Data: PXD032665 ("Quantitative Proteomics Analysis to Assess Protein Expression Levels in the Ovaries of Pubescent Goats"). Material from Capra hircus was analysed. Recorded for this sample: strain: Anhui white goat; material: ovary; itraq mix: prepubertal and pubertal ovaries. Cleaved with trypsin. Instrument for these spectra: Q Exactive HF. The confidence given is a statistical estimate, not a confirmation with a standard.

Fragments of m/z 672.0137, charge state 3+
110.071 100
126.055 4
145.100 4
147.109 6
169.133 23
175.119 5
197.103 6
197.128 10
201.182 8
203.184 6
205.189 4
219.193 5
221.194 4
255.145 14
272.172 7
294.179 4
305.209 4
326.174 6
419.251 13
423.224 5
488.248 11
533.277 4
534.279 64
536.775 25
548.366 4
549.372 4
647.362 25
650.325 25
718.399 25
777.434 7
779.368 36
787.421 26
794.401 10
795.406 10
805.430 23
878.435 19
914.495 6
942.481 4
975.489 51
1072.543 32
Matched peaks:
- 175.12: y1 +R
- 272.17: y2 +P
- 650.33: y6
- 779.37: y7 +E
- 878.44: y8 +V
- 975.49: y9 +P
- 488.25: y9(2+)
- 1072.54: y10 +P
- 536.78: y10(2+)
- 419.25: b1 +(+304.21)-N
- 534.28: b2 +D
- 647.36: b3 +I
- 718.40: b4 +A
- 805.43: b5 +S
- 255.15: y2-NH3
- 787.42: b5-H2O
- 169.13: int. PV-CO
- 197.13: int. PV
- 294.18: int. PPV
- 423.22: int. PPVE
- 110.07: H immonium
What it could be:
1. (+304.21)-NDIASHPPVEGSYAPR, almost certain, 99%
Modified residues: an iTRAQ 8-plex tag on the N-terminus; Precursor mass error: -1.5 ppm; Cleavages seen: 12 of 15; Neutral mass: 2013.019 Da; Residues the ladder does not order: G11-A14